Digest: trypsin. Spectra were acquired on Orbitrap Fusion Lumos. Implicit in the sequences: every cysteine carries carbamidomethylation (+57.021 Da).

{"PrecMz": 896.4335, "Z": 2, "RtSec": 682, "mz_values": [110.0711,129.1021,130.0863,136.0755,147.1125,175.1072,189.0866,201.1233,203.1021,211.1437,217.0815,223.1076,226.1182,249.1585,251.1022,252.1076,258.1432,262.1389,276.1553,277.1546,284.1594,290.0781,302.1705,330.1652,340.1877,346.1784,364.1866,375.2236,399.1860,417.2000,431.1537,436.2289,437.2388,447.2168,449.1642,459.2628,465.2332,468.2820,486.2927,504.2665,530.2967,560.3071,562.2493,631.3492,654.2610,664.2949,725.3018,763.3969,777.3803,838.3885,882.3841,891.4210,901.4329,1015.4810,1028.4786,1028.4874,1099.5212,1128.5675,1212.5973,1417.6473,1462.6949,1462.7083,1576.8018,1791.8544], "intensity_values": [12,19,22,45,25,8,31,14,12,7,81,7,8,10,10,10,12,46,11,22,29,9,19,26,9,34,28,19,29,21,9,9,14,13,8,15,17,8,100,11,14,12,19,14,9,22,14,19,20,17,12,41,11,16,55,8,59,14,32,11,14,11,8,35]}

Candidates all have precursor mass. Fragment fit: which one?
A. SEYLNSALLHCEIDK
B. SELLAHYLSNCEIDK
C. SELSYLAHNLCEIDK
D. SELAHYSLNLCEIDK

C, sequence SELSYLAHNLCEIDK.

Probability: 0.99
Annotated peaks:
  110.0711 immonium H
  129.1021 y1-H2O
  130.0863 y1-NH3
  136.0755 immonium Y
  147.1125 y1
  189.0866 a2
  201.1233 internal LS
  217.0815 b2
  223.1076 internal SY-CO
  249.1585 internal YL-CO
  251.1022 internal SY
  252.1076 internal HN
  262.1389 y2
  277.1546 internal YL
  290.0781 internal CE
  302.1705 a3
  330.1652 b3
  346.1784 internal LSY-H2O
  364.1866 internal LSY
  375.2236 y3
  399.1860 b4-H2O
  417.2000 b4
  436.2289 internal LAHN
  504.2665 y4
  562.2493 b5-H2O
  664.2949 y5
  777.3803 y6
  891.4210 y7
  901.4329 b8
  1015.4810 b9
  1028.4786 y8
  1099.5212 y9
  1128.5675 b10
  1212.5973 y10
  1417.6473 b12
  1462.6949 y12
  1791.8544 precursor